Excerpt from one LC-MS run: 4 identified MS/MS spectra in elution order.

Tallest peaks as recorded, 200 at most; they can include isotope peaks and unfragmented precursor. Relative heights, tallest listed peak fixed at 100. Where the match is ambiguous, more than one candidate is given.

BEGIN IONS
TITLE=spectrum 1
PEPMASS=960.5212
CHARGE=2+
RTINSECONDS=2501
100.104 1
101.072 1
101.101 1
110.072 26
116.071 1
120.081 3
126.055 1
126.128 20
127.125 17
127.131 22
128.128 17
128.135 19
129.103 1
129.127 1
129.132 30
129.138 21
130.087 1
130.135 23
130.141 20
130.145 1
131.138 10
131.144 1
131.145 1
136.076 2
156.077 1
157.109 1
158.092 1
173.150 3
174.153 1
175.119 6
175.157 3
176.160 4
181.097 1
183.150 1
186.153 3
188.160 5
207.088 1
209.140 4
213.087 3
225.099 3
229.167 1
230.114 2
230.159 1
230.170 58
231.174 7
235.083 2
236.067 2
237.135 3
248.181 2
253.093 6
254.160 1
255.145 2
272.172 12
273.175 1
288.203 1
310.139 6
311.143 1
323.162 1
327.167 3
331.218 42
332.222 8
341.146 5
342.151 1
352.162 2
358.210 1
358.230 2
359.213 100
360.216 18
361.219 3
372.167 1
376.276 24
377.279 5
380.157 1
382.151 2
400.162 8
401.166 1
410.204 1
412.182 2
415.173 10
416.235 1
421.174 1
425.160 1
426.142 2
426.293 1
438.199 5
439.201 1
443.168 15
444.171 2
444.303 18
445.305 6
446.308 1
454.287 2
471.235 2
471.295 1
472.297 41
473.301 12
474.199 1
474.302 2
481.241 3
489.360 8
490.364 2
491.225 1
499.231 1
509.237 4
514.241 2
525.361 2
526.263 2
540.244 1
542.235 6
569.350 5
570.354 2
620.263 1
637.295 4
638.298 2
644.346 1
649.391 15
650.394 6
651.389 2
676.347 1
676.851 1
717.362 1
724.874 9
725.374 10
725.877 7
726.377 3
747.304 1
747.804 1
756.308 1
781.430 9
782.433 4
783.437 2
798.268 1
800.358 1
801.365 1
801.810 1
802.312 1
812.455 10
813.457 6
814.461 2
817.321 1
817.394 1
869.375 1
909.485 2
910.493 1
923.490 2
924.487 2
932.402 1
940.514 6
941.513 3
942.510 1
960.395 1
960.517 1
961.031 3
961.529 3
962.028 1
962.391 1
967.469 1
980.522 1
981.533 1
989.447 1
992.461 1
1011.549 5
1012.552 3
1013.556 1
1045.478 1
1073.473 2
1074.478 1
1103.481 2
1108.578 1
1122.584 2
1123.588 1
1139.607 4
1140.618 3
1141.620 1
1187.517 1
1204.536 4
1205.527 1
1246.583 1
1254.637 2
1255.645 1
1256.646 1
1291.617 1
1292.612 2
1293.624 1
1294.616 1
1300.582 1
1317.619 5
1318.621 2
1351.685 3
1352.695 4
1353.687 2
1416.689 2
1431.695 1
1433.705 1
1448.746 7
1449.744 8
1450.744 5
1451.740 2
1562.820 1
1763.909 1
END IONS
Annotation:
376.276,y1 +K[TMT6plex]
489.360,y2 +I
649.391,y3 +C[Carbamidomethyl]
812.455,y4 +Y
940.514,y5 +Q
1011.549,y6 +A
1139.607,y7 +Q
1254.637,y8 +D
1351.685,y9 +P
676.347,y9²⁺
1448.746,y10 +P
724.874,y10²⁺
359.213,b1 +[TMT6plex]-E
472.297,b2 +L
569.350,b3 +P
781.430,b5 +PD
909.485,b6 +Q
980.522,b7 +A
1108.578,b8 +Q
923.490,y5-NH3
1122.584,y7-NH3
454.287,b2-H2O
331.218,a1
444.303,a2
960.517,parent²⁺
213.087,internal PD
310.139,internal PPD
341.146,internal PDQ
412.182,internal PDQA
438.199,internal PPDQ
491.225,internal QAQY
509.237,internal PPDQA
540.244,internal PDQAQ
637.295,internal PPDQAQ
101.072,imm(Q)
136.076,imm(Y)
230.170,cleaved tag
126.128,reporter
127.125,reporter
127.131,reporter
128.128,reporter
128.135,reporter
129.127,reporter
129.132,reporter
129.138,reporter
130.135,reporter
130.141,reporter
130.145,reporter
131.138,reporter
131.144,reporter
131.145,reporter
231.174,cleaved tag isotope
311.143,internal PPD isotope
332.222,a1 isotope
342.151,internal PDQ isotope
360.216,b1 isotope
361.219,b1 2nd isotope
377.279,y1 isotope
439.201,internal PPDQ isotope
445.305,a2 isotope
446.308,a2 2nd isotope
473.301,b2 isotope
474.302,b2 2nd isotope
490.364,y2 isotope
570.354,b3 isotope
638.298,internal PPDQAQ isotope
650.394,y3 isotope
676.851,y9²⁺ isotope
725.374,y10²⁺ isotope
725.877,y10²⁺ 2nd isotope
726.377,y10²⁺ 3rd isotope
782.433,b5 isotope
783.437,b5 2nd isotope
813.457,y4 isotope
814.461,y4 2nd isotope
910.493,b6 isotope
924.487,y5-NH3 isotope
941.513,y5 isotope
942.510,y5 2nd isotope
981.533,b7 isotope
1012.552,y6 isotope
1013.556,y6 2nd isotope
1123.588,y7-NH3 isotope
1140.618,y7 isotope
1141.620,y7 2nd isotope
1255.645,y8 isotope
1256.646,y8 2nd isotope
1352.695,y9 isotope
1353.687,y9 2nd isotope
1449.744,y10 isotope
1450.744,y10 2nd isotope
1451.740,y10 3rd isotope
Ranking:
1. [TMT6plex]-ELPPDQAQYC[Carbamidomethyl]IK[TMT6plex] - confident, 99%
Theoretical neutral mass: 1919.0228 Da
Bonds covered: 11 of 11
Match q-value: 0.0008
Neutral mass: 1919.028 Da
Residues whose order the peaks leave open: none

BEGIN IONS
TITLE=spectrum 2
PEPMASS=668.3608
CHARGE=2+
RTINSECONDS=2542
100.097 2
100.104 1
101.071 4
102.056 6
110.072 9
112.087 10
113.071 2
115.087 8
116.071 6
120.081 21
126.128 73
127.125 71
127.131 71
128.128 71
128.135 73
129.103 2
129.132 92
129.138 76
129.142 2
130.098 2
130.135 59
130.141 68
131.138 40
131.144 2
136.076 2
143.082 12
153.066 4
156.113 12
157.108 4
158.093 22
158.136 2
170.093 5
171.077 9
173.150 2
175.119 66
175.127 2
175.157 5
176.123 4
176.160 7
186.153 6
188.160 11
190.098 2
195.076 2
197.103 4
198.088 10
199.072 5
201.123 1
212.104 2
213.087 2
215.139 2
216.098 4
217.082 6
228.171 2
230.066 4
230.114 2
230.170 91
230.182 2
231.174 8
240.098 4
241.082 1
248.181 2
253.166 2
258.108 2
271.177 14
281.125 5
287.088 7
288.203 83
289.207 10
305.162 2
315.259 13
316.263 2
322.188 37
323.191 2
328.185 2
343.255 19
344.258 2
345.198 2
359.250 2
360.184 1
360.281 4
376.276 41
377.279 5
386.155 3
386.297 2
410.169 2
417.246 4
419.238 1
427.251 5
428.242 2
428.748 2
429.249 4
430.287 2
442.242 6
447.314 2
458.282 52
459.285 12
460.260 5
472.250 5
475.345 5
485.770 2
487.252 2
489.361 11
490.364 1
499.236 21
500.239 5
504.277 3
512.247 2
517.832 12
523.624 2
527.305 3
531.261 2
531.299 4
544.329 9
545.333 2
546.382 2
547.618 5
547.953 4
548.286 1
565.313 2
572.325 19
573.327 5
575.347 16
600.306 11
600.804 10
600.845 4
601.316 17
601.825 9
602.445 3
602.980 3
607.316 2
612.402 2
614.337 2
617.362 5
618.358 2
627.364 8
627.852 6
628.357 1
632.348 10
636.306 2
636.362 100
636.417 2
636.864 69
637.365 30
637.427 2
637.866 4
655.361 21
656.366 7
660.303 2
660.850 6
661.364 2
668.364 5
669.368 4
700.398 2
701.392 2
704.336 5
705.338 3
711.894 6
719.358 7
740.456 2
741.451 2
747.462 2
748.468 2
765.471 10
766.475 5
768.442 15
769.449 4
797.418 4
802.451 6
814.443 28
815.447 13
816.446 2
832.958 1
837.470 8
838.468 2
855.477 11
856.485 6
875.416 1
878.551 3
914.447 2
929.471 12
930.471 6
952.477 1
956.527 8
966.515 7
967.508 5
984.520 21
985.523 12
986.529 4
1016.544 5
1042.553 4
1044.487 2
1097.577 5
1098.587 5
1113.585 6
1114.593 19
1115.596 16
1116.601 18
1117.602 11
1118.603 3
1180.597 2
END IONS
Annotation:
175.119,y1 +R
288.203,y2 +L
417.246,y3 +E
504.277,y4 +S
617.362,y5 +L
343.255,b1 +[TMT6plex]-L
458.282,b2 +D
572.325,b3 +N
719.358,b4 +M[Oxidation]
157.108,y1-H2O
158.093,y1-NH3
271.177,y2-NH3
487.252,y4-NH3
700.398,y6-CH4SO
814.443,y7-CH4SO
929.471,y8-CH4SO
655.361,b4-CH4SO
768.442,b5-CH4SO
855.477,b6-CH4SO
984.520,b7-CH4SO
315.259,a1
430.287,a2
544.329,a3
636.362,parent-CH4SO²⁺
668.364,parent²⁺
102.056,imm(E)
112.087,imm(R-NH3)
230.170,cleaved tag
126.128,reporter
127.125,reporter
127.131,reporter
128.128,reporter
128.135,reporter
129.132,reporter
129.138,reporter
129.142,reporter
130.135,reporter
130.141,reporter
131.138,reporter
131.144,reporter
176.123,y1 isotope
231.174,cleaved tag isotope
289.207,y2 isotope
316.263,a1 isotope
344.258,b1 isotope
459.285,b2 isotope
545.333,a3 isotope
573.327,b3 isotope
636.864,parent-CH4SO²⁺ isotope
637.365,parent-CH4SO²⁺ 2nd isotope
637.866,parent-CH4SO²⁺ 3rd isotope
656.366,b4-CH4SO isotope
769.449,b5-CH4SO isotope
815.447,y7-CH4SO isotope
816.446,y7-CH4SO 2nd isotope
856.485,b6-CH4SO isotope
930.471,y8-CH4SO isotope
985.523,b7-CH4SO isotope
986.529,b7-CH4SO 2nd isotope
Ranking:
1. [TMT6plex]-LDNM[Oxidation]LSELR - confident, 99%
Theoretical neutral mass: 1334.7067 Da
Bonds covered: 8 of 8
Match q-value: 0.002
Neutral mass: 1334.707 Da
Residues whose order the peaks leave open: none

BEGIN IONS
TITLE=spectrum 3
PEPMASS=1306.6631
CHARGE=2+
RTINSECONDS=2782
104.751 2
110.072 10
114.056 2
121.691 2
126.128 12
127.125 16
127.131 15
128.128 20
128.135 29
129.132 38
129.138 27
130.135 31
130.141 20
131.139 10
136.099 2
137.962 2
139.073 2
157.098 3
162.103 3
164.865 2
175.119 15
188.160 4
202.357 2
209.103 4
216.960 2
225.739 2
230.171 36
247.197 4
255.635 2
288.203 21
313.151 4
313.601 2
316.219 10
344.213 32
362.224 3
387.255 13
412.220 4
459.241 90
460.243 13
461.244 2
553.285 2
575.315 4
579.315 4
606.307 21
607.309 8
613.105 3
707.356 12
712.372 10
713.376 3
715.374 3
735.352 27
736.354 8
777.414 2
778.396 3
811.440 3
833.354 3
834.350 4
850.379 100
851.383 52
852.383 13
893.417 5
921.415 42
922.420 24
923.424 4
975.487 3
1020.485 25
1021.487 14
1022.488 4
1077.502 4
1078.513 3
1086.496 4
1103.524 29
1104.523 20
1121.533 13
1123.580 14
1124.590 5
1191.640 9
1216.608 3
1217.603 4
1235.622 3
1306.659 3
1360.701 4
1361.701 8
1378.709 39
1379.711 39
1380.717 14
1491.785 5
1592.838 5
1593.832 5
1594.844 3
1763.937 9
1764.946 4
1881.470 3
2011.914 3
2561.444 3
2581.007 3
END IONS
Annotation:
175.119,y1 +R
288.203,y2 +I
575.315,y5 +ASE
712.372,y6 +H
811.440,y7 +V
1123.580,y10 +PTN
1378.709,y13 +PSA
1491.785,y14 +I
1592.838,y15 +T
344.213,b1 +[TMT6plex]-N
459.241,b2 +D
606.307,b3 +F
735.352,b4 +E
850.379,b5 +D
921.415,b6 +A
1020.485,b7 +V
1121.533,b8 +T
1360.701,y13-H2O
833.354,b5-NH3
1103.524,b8-H2O
1216.608,b9-H2O
316.219,a1
707.356,a4
893.417,a6
1306.659,parent²⁺
209.103,internal HA
313.151,internal PTN
412.220,internal PTNV
110.072,imm(H)
230.171,cleaved tag
126.128,reporter
127.125,reporter
127.131,reporter
128.128,reporter
128.135,reporter
129.132,reporter
129.138,reporter
130.135,reporter
130.141,reporter
131.139,reporter
460.243,b2 isotope
461.244,b2 2nd isotope
607.309,b3 isotope
713.376,y6 isotope
736.354,b4 isotope
851.383,b5 isotope
852.383,b5 2nd isotope
922.420,b6 isotope
923.424,b6 2nd isotope
1021.487,b7 isotope
1022.488,b7 2nd isotope
1104.523,b8-H2O isotope
1124.590,y10 isotope
1217.603,b9-H2O isotope
1379.711,y13 isotope
1380.717,y13 2nd isotope
1593.832,y15 isotope
1594.844,y15 2nd isotope
Ranking:
1. [TMT6plex]-NDFEDAVTIPSAPTNVHASEIR - confident, 99%
Theoretical neutral mass: 2611.3081 Da
Bonds covered: 15 of 21
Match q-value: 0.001
Neutral mass: 2611.312 Da
Residues whose order the peaks leave open: P10-A12, P13-N15, A18-E20

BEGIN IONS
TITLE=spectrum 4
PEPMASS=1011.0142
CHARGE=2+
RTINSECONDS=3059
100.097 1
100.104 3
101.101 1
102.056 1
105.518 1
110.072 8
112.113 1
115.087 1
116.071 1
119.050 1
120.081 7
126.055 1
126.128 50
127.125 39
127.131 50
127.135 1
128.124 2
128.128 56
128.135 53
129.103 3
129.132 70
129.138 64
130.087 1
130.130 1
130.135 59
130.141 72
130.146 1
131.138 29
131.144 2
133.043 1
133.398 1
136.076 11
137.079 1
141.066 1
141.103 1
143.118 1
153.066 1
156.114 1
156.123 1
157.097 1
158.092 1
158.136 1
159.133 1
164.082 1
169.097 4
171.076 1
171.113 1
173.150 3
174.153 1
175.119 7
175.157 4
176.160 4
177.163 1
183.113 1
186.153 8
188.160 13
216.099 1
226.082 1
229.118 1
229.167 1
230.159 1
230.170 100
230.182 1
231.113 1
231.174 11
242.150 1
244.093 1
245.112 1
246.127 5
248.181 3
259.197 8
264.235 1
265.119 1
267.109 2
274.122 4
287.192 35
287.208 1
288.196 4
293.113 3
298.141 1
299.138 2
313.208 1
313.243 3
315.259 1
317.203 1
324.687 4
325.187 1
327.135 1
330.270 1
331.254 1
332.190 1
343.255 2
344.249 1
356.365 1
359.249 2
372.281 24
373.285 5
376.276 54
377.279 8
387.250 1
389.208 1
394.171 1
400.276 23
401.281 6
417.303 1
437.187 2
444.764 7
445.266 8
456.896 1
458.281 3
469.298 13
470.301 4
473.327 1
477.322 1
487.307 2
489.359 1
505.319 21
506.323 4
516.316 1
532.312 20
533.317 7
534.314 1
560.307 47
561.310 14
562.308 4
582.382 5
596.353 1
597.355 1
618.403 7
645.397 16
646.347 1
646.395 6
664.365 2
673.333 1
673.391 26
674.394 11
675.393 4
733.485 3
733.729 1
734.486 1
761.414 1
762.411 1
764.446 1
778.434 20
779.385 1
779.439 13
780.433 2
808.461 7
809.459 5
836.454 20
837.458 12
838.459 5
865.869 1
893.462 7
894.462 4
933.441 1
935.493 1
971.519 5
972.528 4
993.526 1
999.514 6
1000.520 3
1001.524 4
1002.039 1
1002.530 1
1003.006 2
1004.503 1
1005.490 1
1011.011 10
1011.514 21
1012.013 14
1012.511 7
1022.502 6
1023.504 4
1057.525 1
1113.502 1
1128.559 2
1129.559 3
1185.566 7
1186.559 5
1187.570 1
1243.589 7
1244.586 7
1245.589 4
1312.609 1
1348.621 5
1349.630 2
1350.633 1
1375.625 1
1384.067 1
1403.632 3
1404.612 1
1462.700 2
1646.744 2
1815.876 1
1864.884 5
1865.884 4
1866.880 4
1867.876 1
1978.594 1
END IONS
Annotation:
376.276,y1 +K[TMT6plex]
505.319,y2 +E
618.403,y3 +I
778.434,y4 +C[Carbamidomethyl]
893.462,y5 +D
1022.502,y6 +E
1185.566,y7 +Y
1348.621,y8 +Y
287.192,b1 +[TMT6plex]-G
400.276,b2 +L
560.307,b3 +C[Carbamidomethyl]
673.391,b4 +L
836.454,b5 +Y
999.514,b6 +Y
1128.559,b7 +E
1243.589,b8 +D
359.249,y1-NH3
487.307,y2-H2O
761.414,y4-NH3
1004.503,y6-H2O
259.197,a1
372.281,a2
532.312,a3
645.397,a4
808.461,a5
971.519,a6
1011.011,parent²⁺
246.127,internal LC[Carbamidomethyl]-CO
265.119,internal YE-CO
274.122,internal LC[Carbamidomethyl]
293.113,internal YE
299.138,internal YY-CO
327.135,internal YY
437.187,internal C[Carbamidomethyl]LY
102.056,imm(E)
133.043,imm(C(cam))
136.076,imm(Y)
230.170,cleaved tag
126.128,reporter
127.125,reporter
127.131,reporter
127.135,reporter
128.124,reporter
128.128,reporter
128.135,reporter
129.132,reporter
129.138,reporter
130.130,reporter
130.135,reporter
130.141,reporter
130.146,reporter
131.138,reporter
131.144,reporter
137.079,imm(Y) isotope
231.174,cleaved tag isotope
288.196,b1 isotope
373.285,a2 isotope
377.279,y1 isotope
401.281,b2 isotope
506.323,y2 isotope
533.317,a3 isotope
561.310,b3 isotope
562.308,b3 2nd isotope
646.395,a4 isotope
674.394,b4 isotope
675.393,b4 2nd isotope
779.439,y4 isotope
809.459,a5 isotope
837.458,b5 isotope
838.459,b5 2nd isotope
894.462,y5 isotope
972.528,a6 isotope
1000.520,b6 isotope
1011.514,parent²⁺ isotope
1012.013,parent²⁺ 2nd isotope
1012.511,parent²⁺ 3rd isotope
1023.504,y6 isotope
1186.559,y7 isotope
1187.570,y7 2nd isotope
1244.586,b8 isotope
1245.589,b8 2nd isotope
1349.630,y8 isotope
1350.633,y8 2nd isotope
Ranking:
1. [TMT6plex]-GLC[Carbamidomethyl]LYYEDC[Carbamidomethyl]IEK[TMT6plex] - confident, 99%
Theoretical neutral mass: 2020.0051 Da
Bonds covered: 11 of 11
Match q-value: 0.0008
Neutral mass: 2020.014 Da
Residues whose order the peaks leave open: none

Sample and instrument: The sample derives from Mus musculus. Recorded for this sample: strain: C57BL/6 background; material: tibialis anterior muscle; health: mixed: healthy and Duchenne muscular dystrophy models; multiplexed genotypes: wild type, mdx, mdx52 (3 mice each); fraction: IEF fraction 33. Proteins were proteolysed with trypsin. Fragment spectra were generated by HCD and measured on Q Exactive.